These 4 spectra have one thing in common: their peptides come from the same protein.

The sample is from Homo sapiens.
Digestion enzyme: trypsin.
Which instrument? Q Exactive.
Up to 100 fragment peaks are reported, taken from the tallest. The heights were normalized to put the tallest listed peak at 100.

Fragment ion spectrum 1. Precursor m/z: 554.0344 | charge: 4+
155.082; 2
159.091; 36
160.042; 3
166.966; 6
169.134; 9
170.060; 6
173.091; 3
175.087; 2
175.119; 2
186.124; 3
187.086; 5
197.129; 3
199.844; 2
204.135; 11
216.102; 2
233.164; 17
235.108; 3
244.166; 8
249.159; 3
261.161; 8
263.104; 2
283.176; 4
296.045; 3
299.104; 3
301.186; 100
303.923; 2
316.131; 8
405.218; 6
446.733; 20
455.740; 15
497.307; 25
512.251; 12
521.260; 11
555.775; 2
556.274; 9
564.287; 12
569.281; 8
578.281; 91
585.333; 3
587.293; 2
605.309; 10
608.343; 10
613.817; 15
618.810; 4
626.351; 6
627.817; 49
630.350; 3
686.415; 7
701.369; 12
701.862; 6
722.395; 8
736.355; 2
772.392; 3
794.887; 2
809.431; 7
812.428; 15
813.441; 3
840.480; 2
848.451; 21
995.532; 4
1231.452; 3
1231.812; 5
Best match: LRDVTHSTMNVFWEPVPGK
P(correct): 0.99
Close rivals: none found
Fragment ions: 301.186: y3, 578.281: b10^2, 627.817: b11^2, 159.091: immonium W, 497.307: y5, 446.733: b8-H2O^2, 455.740: b8^2, 812.428: y7, 512.251: b9-H2O^2, 521.260: b9^2, 204.135: y2, 608.343: y6-H2O, 169.134: int. PV-CO, 569.281: b10-H2O^2, 722.395: b6, 316.131: int. WE, 809.431: b7, 405.218: b7^2, 626.351: y6, 283.176: y3-H2O, 618.810: b11-H2O^2, 186.124: y2-H2O, 249.159: y5^2, 585.333: b5, 197.129: int. PV, 155.082: int. PG

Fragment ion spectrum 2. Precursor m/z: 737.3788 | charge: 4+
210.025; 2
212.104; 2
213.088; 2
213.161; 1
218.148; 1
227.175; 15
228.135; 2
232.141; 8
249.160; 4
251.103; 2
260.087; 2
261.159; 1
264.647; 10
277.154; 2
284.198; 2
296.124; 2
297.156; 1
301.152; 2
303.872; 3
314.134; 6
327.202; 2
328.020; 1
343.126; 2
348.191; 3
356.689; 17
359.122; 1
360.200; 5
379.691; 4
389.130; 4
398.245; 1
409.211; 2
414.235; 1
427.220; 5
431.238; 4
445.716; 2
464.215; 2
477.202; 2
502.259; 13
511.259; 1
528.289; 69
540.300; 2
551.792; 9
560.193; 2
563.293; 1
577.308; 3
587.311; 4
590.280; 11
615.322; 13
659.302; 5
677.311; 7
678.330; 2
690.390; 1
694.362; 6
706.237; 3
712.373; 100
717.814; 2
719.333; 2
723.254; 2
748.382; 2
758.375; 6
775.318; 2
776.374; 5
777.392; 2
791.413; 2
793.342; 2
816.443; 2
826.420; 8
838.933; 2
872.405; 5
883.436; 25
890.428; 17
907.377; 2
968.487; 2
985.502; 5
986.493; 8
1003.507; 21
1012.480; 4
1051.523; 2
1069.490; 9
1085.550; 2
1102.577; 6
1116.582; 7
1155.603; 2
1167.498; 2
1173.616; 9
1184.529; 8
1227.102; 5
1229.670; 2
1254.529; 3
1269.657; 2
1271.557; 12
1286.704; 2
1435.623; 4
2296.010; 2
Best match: LIPDTLYSVNLVALYSDGEGNPSPAQGR
P(correct): 0.99
Close rivals: none found
Fragment ions: 712.373: y7, 528.289: y5, 883.436: y9, 356.689: y7^2, 227.175: b2, 615.322: y6, 1271.557: y13, 590.280: int. PDTLY, 264.647: y5^2, 1069.490: y11, 1184.529: y12, 826.420: y8, 232.141: y2, 677.311: int. PDTLYS, 1116.582: b10, 694.362: y7-H2O, 314.134: int. PDT, 360.200: y3, 427.220: int. IPDT, 431.238: y4, 249.160: int. LY-CO, 1012.480: y10, 389.130: int. SDGE, 1254.529: y13-NH3, 348.191: int. ALY, 296.124: int. PDT-H2O, 301.152: int. SVN, 260.087: int. SDG, 251.103: int. YS, 284.198: int. LVA, 212.104: int. NP, 816.443: b7, 1229.670: b11, 213.088: int. PD, 228.135: int. NL, 1167.498: y12-NH3, 717.814: y14^2, 464.215: int. YSVN, 327.202: int. VNL, 277.154: int. LY, 540.300: b5, 359.122: int. DGEG, 511.259: y5-NH3, 414.235: int. SVNL, 297.156: int. PAQ, 213.161: int. LV

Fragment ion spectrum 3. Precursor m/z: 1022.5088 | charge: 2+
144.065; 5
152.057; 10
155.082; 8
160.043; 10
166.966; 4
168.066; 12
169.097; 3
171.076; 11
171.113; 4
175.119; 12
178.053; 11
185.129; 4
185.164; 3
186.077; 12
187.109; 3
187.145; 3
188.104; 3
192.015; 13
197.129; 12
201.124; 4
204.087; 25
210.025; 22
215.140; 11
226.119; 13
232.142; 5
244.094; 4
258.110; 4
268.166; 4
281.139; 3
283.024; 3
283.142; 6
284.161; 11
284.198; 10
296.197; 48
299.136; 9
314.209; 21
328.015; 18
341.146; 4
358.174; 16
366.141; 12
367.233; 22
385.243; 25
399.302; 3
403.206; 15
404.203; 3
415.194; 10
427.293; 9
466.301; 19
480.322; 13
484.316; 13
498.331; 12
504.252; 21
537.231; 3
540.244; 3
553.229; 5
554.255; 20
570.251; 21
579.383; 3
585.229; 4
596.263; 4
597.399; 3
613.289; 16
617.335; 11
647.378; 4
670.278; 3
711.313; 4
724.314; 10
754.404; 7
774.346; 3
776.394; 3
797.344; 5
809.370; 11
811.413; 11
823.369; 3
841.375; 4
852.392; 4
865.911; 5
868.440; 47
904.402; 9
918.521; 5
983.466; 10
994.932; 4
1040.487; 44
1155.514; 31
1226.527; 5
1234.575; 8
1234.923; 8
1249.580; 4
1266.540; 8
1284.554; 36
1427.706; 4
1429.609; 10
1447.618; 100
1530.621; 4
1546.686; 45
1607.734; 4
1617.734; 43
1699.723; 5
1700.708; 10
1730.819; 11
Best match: ITVIAVYEDGDGGHLTGNGR
P(correct): 0.99
Close rivals: none found
Fragment ions: 1447.618: y14, 296.197: b3-H2O, 868.440: y9, 1546.686: y15, 1040.487: y11, 1617.734: y16, 1284.554: y13, 1155.514: y12, 385.243: int. TVIA, 314.209: b3, 504.252: y5, 403.206: y4, 480.322: b5-H2O, 498.331: b5, 197.129: b2-H2O, 175.119: y1, 215.140: b2, 617.335: y6, 811.413: y8, 1730.819: y17, 809.370: y16^2, 284.198: int. VIA, 1429.609: y14-H2O, 983.466: y10, 724.314: y14^2, 427.293: b4, 1266.540: y13-H2O, 754.404: y7, 232.142: y2, 865.911: y17^2, 201.124: int. TV, 171.113: int. AV, 185.129: int. IA, 187.145: a2, 597.399: b6, 579.383: b6-H2O

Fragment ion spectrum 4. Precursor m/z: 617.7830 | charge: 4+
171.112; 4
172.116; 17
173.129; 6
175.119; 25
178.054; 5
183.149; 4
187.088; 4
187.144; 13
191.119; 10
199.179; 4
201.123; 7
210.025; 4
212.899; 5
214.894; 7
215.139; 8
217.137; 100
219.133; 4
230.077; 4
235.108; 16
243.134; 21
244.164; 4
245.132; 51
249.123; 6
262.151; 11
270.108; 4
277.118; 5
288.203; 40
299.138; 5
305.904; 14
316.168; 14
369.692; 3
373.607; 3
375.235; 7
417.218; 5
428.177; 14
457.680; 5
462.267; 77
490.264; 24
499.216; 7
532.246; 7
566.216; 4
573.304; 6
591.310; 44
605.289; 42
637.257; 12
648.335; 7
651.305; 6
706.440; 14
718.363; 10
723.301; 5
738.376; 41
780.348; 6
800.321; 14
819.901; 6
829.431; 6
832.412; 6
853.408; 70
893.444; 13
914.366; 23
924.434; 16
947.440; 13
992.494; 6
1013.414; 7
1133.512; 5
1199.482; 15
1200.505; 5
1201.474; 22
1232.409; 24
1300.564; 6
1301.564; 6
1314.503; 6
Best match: MIATDPDDTHAYNVADFESLSR
P(correct): 0.99
Close rivals: none found
Fragment ions: 217.137: a2, 462.267: y4, 853.408: y7, 245.132: b2, 591.310: y5, 738.376: y6, 175.119: y1, 924.434: y8, 235.108: int. AY, 316.168: b3, 637.257: int. PDDTHA, 262.151: y2, 532.246: b5, 375.235: y3, 201.123: int. SL, 249.123: int. FE-CO, 573.304: y5-H2O, 173.129: int. SL-CO, 277.118: int. FE, 723.301: b13^2, 417.218: b4, 171.112: int. VA, 369.692: y6^2

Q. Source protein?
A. Collagen alpha-1(XII) chain (COL12A1, Q99715).